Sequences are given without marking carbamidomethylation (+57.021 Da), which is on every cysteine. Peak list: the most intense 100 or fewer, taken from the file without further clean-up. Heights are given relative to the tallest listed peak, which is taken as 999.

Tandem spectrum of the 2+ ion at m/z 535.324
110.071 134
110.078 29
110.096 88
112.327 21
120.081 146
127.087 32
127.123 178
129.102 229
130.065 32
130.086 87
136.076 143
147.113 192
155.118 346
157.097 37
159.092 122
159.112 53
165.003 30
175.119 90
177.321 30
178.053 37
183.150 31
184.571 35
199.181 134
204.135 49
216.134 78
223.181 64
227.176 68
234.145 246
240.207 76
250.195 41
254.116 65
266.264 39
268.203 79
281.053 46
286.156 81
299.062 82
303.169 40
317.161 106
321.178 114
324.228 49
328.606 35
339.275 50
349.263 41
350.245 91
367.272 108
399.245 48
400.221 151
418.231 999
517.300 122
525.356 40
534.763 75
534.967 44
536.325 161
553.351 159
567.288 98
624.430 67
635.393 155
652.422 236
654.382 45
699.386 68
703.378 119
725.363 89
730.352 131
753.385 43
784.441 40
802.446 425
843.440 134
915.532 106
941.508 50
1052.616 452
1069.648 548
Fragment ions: 147.11 y1; 234.15 y2; 321.18 y3; 418.23 y4; 517.30 y5; 703.38 y6; 802.45 y7; 915.53 y8; 155.12 b1; 268.20 b2; 367.27 b3; 553.35 b4; 652.42 b5; 129.10 y1-H2O; 130.09 y1-NH3; 216.13 y2-H2O; 303.17 y3-H2O; 400.22 y4-H2O; 784.44 y7-H2O; 250.20 b2-H2O; 349.26 b3-H2O; 350.25 b3-NH3; 635.39 b5-NH3; 127.12 a1; 240.21 a2; 339.28 a3; 525.36 a4; 1069.65 p; 286.16 int VW; 159.09 W immonium
Candidate: (+26)-KLVWVPSSK [0.90]
Calculated monoisotopic mass: 1068.6332 Da | Explained intensity: 62% | Organism: Mus musculus | Neutral mass: 1068.633 Da | Stretches of unproven order: none

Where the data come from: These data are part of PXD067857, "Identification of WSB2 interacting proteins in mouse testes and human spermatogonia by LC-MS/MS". Species in the dataset: Homo sapiens and Mus musculus. The sample: material: testis lysate; treatment: control IgG pull-down. The peptides result from digestion with trypsin. Instrument used: Orbitrap Fusion Lumos. Note that fragments of known charge are reported as if singly charged.